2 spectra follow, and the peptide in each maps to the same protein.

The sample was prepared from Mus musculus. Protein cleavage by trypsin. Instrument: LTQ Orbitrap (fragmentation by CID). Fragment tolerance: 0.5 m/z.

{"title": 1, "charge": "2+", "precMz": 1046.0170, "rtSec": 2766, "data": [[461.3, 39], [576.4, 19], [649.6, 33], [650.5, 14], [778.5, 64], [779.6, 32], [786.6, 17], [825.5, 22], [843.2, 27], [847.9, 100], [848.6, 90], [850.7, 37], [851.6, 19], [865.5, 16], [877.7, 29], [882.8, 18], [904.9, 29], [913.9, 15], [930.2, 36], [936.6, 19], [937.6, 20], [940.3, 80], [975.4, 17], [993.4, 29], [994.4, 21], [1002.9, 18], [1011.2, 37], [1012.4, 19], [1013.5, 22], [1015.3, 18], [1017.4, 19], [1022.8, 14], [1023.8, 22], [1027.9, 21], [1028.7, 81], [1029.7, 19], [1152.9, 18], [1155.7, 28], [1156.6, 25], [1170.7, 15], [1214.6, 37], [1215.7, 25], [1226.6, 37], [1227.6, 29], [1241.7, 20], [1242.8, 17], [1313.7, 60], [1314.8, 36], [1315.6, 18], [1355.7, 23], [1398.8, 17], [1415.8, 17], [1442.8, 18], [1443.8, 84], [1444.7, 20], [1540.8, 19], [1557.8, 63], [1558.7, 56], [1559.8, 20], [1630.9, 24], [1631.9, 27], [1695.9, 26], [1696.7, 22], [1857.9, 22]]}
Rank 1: LVAIHDSEADYVTTDNLSK 99%
Peak annotations: y4 461.3 | y5 576.4 | y7 778.5 | y8 877.7 | y10 1155.7 | y11 1226.6 | y12 1355.7 | y13 1442.8 | y14 1557.8 | y15++ 847.9 | y17++ 940.3 | b6 649.6 | b8 865.5 | b9 936.6 | b11 1214.6 | b12 1313.7 | b15 1630.9 | b17 1857.9 | y14-NH3 1540.8 | b6 13C 650.5 | y7 13C 779.6 | y10 13C 1156.6 | b11 13C 1215.7 | y11 13C 1227.6 | b12 13C 1314.8 | y14 13C 1558.7 | b15 13C 1631.9

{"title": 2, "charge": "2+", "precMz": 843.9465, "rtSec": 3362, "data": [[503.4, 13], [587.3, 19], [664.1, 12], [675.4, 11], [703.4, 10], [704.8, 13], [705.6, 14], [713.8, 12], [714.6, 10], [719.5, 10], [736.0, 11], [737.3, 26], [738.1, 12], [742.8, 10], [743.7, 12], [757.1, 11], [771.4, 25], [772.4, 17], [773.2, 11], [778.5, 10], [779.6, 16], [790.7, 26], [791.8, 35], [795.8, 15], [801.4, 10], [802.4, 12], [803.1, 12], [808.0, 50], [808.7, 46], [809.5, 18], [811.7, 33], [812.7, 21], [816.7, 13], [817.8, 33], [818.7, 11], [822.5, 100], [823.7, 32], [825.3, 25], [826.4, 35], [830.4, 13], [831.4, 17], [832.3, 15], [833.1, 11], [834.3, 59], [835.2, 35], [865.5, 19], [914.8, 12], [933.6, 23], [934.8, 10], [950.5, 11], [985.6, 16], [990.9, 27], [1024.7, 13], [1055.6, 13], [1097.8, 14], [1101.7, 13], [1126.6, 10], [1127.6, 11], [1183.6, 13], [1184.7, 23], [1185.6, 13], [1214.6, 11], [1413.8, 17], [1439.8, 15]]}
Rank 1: PYLESFQPNLHITK 99%
Peak annotations: y7 822.5 | y8 950.5 | y9 1097.8 | y10 1184.7 | b4 503.4 | b6 737.3 | b7 865.5 | b12 1439.8 | b6-H2O 719.5 | b6 13C 738.1 | y7 13C 823.7 | y10 13C 1185.6

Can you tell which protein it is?
Reticulon-4 (Rtn4, Q99P72).

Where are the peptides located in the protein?
LVAIHDSEADYVTTDNLSK (497-515), PYLESFQPNLHITK (775-788).

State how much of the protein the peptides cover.
Of the 1162 residues in the protein, the peptides cover 33, or 3%.